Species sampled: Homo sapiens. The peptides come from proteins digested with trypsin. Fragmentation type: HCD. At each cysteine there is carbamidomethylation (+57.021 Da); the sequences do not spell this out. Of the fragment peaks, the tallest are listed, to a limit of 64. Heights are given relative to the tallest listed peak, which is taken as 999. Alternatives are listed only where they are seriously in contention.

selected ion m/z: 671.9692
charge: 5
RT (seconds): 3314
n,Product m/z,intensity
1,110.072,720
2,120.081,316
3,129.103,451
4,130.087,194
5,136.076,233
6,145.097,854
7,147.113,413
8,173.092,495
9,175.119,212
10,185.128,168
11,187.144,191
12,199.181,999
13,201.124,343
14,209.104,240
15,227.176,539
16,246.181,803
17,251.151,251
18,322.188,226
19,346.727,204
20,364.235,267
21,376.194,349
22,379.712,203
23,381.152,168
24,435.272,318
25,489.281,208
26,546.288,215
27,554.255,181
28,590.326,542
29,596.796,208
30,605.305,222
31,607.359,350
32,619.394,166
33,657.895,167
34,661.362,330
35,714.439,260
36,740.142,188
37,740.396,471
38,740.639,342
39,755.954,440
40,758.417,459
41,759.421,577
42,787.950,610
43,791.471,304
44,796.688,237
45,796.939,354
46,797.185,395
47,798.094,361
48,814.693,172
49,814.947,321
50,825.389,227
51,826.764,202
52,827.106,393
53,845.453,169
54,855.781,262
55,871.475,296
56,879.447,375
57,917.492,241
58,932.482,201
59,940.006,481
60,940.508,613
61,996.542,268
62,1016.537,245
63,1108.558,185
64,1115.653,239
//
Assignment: TALLHALASSDGVQIHNTENIRLLLEGGADVK
Confidence in the match: probable, 90%
Also possible: n/a
Modified residues: none | Calculated mass: 3354.7896 Da | Precursor mass error: +6.0 ppm | Bonds covered: 12 of 31 | Protein's organism: Homo sapiens | Precursor neutral mass: 3354.810 Da | Order taken from the database: T1-A2, L3-A6, S10-D11, G12-Q14, N17-E26, G27-D30
Fragment annotation:
y1 +K	147.113
y2 +V	246.181
y6	546.288
y16^2+	871.475
y17^2+ +H	940.006
y18^2+ +I	996.542
y21^3+ +GVQ	759.421
y23^3+ +SD	826.764
y24^3+ +S	855.781
y25^3+ +A	879.447
b2 +TA	173.092
b6	607.359
b8 +LA	791.471
y1-H2O	129.103
y1-NH3	130.087
a2	145.097
int(LHA)	322.188
int(LLH)	364.235
int(ALLH)	435.272
imm. H	110.072
y23^3+ isotope	827.106
y17^2+ isotope	940.508